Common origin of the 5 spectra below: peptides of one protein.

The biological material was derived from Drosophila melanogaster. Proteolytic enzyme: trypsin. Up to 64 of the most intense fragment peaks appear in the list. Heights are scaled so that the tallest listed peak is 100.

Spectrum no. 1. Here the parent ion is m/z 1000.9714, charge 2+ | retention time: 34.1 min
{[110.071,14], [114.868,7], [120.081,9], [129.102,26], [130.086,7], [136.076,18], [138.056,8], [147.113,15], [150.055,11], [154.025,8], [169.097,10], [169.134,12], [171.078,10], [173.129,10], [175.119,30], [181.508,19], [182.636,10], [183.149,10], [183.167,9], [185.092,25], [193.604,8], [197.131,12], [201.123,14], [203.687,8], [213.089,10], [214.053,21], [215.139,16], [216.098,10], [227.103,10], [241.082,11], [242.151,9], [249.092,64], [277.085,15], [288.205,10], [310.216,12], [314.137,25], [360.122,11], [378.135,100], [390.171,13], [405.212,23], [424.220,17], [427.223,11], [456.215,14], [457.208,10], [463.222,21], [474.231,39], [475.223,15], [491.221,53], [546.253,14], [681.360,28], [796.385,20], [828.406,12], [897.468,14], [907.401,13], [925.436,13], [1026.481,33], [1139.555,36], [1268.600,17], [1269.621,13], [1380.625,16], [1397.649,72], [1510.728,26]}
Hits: {"TM[+15.9949]ELIEELTEDKENYK": 0.99}
Peak labels:
129.10: y1-H2O
130.09: y1-NH3
136.08: Imm-Y
147.11: y1
185.09: b2-CH4SO
197.13: internal LT-H2O
215.14: internal LT
249.09: b2
277.09: internal M[+15.9949]E
314.14: b3-CH4SO
360.12: b3-H2O
378.14: b3
390.17: internal M[+15.9949]EL
424.22: y3
427.22: b4-CH4SO
463.22: a4
491.22: b4
681.36: y5
796.39: y6
925.44: y7
1026.48: y8
1139.56: y9
1268.60: y10
1380.63: y11-NH3
1397.65: y11
1510.73: y12

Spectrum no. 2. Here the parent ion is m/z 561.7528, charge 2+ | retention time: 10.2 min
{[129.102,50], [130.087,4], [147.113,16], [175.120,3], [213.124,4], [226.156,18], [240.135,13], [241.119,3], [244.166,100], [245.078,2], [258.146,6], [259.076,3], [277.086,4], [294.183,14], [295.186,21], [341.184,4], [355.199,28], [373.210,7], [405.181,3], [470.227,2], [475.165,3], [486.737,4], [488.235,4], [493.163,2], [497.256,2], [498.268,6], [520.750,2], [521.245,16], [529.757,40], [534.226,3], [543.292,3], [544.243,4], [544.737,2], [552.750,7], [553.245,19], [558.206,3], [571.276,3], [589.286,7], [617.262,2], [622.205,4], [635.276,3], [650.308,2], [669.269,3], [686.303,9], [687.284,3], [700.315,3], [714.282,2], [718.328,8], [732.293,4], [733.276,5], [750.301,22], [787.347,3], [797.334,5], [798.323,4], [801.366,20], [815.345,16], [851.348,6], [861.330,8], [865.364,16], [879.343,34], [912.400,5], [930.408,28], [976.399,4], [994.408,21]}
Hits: {"KEM[+15.9949]ETDEPK": 0.99}
Peak labels:
129.10: y1-H2O
130.09: y1-NH3
147.11: y1
226.16: y2-H2O
240.14: b2-H2O
241.12: b2-NH3
244.17: y2
245.08: internal DE
258.15: b2
259.08: internal EM[+15.9949]-H2O
277.09: internal EM[+15.9949]
341.18: b3-CH4SO
355.20: y3-H2O
373.21: y3
405.18: b3
470.23: y4-H2O
475.17: internal ETDE
488.24: y4
493.16: internal M[+15.9949]ETD
529.76: p-CH4SO++
534.23: b4
552.75: p-H2O++
553.25: p-NH3++
571.28: y5-H2O
589.29: y5
617.26: b5-H2O
635.28: b5
686.30: b6-CH4SO
700.32: y6-H2O
718.33: y6
732.29: b6-H2O
733.28: b6-NH3
750.30: b6
801.37: y7-CH4SO
815.35: b7-CH4SO
851.35: a7
861.33: b7-H2O
865.36: y7
879.34: b7
912.40: b8-CH4SO
930.41: y8-CH4SO
976.40: b8
994.41: y8

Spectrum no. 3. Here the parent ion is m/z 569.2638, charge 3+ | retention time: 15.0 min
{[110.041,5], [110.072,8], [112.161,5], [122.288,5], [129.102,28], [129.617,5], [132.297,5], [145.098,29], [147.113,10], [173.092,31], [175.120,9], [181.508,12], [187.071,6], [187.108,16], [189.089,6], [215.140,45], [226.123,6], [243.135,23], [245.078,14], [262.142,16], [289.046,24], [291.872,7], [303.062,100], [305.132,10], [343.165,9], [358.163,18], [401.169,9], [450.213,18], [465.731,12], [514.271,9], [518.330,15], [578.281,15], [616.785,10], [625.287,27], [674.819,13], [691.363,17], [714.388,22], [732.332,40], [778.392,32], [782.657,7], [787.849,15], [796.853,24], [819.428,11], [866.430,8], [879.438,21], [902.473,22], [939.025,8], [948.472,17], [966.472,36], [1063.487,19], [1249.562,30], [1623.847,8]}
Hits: {"IEDVGEDEDADKKDK": 0.99}
Peak labels:
129.10: y1-H2O
147.11: y1
187.11: y3-NH3++
215.14: a2
243.14: b2
262.14: y2
358.16: b3
401.17: internal EDVG
450.21: y12+++
465.73: y8-H2O++
518.33: y4
625.29: y11++
674.82: y12++
732.33: y13++
787.85: y14-H2O++
796.85: y14++
819.43: y7
948.47: y8
1063.49: y9
1249.56: y11

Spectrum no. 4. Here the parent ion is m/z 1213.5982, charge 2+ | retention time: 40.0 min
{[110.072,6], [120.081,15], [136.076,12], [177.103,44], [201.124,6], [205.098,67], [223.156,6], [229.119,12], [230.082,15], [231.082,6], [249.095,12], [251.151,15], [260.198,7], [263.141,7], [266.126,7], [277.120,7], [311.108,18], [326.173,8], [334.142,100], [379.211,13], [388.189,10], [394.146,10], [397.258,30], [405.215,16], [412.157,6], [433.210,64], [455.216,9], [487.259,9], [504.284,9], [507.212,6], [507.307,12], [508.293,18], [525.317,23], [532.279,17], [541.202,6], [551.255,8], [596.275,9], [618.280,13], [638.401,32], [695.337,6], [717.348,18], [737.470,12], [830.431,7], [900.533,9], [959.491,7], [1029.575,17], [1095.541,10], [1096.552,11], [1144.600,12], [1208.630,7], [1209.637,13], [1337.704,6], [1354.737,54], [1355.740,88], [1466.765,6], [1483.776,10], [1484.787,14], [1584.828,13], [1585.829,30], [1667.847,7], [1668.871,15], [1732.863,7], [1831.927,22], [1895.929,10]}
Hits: {"GFEVVYM[+15.9949]TEPIDEYVIQHLK": 0.99}
Peak labels:
110.07: Imm-H
120.08: Imm-F
136.08: Imm-Y
177.10: a2
201.12: internal EV-CO
205.10: b2
223.16: internal HL-CO
229.12: internal EV
251.15: internal HL
260.20: y2
263.14: internal VY
266.13: internal QH
277.12: internal FE
311.11: internal YM[+15.9949]
326.17: internal PID
334.14: b3
379.21: internal IQH
394.15: internal YM[+15.9949]T-H2O
397.26: y3
405.22: a4
412.16: internal YM[+15.9949]T
433.21: b4
455.22: internal EPID
504.28: a5
507.21: internal DEYV
507.31: y4-H2O
508.29: y4-NH3
525.32: y4
532.28: b5
541.20: internal YM[+15.9949]TE
618.28: internal PIDEY
638.40: y5
695.34: b6
717.35: internal PIDEYV
737.47: y6
900.53: y7
1029.58: y8
1144.60: y9
1337.70: y11-NH3
1354.74: y11
1355.74: y11 isotope
1466.77: y12-NH3
1483.78: y12
1484.79: y12 isotope
1584.83: y13

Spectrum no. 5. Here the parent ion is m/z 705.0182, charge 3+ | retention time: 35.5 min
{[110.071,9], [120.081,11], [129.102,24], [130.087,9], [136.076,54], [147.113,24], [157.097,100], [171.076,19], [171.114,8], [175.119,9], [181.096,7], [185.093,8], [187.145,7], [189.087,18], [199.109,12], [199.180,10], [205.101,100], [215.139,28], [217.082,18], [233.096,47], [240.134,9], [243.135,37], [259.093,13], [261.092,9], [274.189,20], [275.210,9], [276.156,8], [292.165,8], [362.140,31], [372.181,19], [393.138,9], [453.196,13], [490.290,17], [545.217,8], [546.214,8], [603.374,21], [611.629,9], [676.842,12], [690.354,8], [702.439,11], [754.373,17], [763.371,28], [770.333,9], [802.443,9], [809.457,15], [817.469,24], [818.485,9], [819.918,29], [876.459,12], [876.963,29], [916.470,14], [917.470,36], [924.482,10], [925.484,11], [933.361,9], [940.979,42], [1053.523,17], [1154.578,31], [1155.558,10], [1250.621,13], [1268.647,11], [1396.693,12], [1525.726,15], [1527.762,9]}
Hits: {"TMELIEELTEDKENYKK": 0.99}
Peak labels:
129.10: y1-H2O
130.09: y1-NH3
136.08: Imm-Y
147.11: y1
187.15: internal LT-CO
205.10: a2
215.14: internal LT
233.10: b2
243.14: internal EL
259.09: internal EE
261.09: internal ME
275.21: y2
292.17: internal YK
362.14: b3
754.37: y12-H2O++
763.37: y12++
809.46: y6
819.92: y13++
876.46: y14++
924.48: y7
925.48: y7 isotope
940.98: y15++
1053.52: y8
1154.58: y9
1250.62: y10-NH3
1396.69: y11
1525.73: y12

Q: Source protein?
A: Heat shock protein 83 (Hsp83, P02828).

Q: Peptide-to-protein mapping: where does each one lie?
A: KEMETDEPK (234-242), IEDVGEDEDADKKDK (243-257), TMELIEELTEDKENYK (405-420), TMELIEELTEDKENYKK (405-421), GFEVVYMTEPIDEYVIQHLK (500-519).

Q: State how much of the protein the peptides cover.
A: 61 of 717 residues (9%).